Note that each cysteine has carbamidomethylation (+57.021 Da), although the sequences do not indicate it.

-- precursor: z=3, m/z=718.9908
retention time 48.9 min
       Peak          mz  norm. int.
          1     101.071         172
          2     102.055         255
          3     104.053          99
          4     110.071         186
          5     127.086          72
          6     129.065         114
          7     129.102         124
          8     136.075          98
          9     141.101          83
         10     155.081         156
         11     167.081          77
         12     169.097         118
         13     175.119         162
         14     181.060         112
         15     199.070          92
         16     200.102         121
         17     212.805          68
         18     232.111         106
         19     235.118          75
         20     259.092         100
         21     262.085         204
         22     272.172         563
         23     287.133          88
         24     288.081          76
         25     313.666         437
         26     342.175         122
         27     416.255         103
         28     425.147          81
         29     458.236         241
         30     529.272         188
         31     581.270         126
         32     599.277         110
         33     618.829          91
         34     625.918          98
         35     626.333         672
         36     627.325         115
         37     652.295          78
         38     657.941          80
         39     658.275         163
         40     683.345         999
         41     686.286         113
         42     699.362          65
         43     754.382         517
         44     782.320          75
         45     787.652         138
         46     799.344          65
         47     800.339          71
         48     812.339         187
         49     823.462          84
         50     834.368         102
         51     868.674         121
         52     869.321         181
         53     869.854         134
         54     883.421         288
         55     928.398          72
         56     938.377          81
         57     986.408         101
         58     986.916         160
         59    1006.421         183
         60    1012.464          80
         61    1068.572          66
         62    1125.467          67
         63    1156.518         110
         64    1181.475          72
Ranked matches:
1. GAASGPSAAEEAGSEEAGPAGEPR, firm
Mods: none; Calculated mass: 2153.9461 Da; Precursor error: +2.1 ppm; Matched intensity: 54%; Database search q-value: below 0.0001; Species: Mus musculus; Measured neutral mass: 2153.951 Da; Order not shown by the fragments: G1-A2, G5-A8, A9-E11, G13-S14, G21-E22
Fragment matches: {"a2": 101.071, "imm(E)": 102.055, "int(GP-CO)": 127.086, "b2": 129.065, "int(PA-CO)": 141.101, "int(GP)": 155.081, "int(PA)": 169.097, "y1": 175.119, "b3": 200.102, "int(EE)": 259.092, "y2": 272.172, "b4": 287.133, "y6 2+": 313.666, "y7 2+": 342.175, "y4": 458.236, "y5": 529.272, "b8-H2O": 581.270, "b8": 599.277, "b9-H2O": 652.295, "y7": 683.345, "y8": 754.382, "y9": 883.421, "b11": 928.398, "y10": 1012.464, "b14-H2O": 1125.467, "y12": 1156.518}

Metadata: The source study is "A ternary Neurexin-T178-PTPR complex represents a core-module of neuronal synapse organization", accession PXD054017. Species in the dataset: Mus musculus and Rattus norvegicus. The sample: material: brain membrane fraction; treatment: none (input membranes); method: Q Exactive HF-X, HCD top25. The peptides come from proteins digested with trypsin. Fragmentation was done with HCD.